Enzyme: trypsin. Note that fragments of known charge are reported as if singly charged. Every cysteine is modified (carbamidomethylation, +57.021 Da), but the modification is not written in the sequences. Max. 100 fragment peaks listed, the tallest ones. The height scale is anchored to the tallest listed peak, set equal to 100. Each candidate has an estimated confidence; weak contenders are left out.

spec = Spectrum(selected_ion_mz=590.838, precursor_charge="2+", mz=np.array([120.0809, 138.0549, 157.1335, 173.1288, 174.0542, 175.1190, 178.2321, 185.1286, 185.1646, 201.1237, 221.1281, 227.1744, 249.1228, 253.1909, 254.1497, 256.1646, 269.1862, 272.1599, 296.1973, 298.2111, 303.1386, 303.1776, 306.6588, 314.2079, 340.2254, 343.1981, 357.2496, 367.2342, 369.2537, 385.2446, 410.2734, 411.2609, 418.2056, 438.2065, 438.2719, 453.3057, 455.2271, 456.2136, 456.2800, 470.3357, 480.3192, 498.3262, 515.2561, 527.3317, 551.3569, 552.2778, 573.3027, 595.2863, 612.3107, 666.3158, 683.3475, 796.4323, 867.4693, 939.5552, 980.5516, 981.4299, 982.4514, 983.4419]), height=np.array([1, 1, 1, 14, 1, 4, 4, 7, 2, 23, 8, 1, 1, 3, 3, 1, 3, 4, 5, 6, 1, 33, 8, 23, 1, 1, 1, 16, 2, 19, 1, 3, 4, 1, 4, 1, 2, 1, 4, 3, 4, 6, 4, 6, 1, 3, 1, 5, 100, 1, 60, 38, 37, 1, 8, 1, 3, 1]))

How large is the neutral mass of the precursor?
Applying (m/z − 1.00728) × 2 yields 1179.661 Da.

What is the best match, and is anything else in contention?
SLLALAPPDQR
Reliability: secure

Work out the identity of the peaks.
612.3107 y5, 683.3475 y6, 796.4323 y7, 867.4693 y8, 303.1776 y2, 201.1237 b2, 314.2079 b3, 385.2446 b4, 367.2342 b4-H2O, 173.1288 a2, 980.5516 y9, 306.6588 y5 2+, 185.1286 int LA, 298.2111 int LLA, 498.3262 b5, 595.2863 y5-NH3, 296.1973 b3-H2O, 175.1190 y1, 515.2561 y4, 480.3192 b5-H2O, 418.2056 y3, 470.3357 a5, 157.1335 int LA-CO, 357.2496 a4, 256.1646 int ALA, 551.3569 b6-H2O, 227.1744 int LL, 666.3158 y6-NH3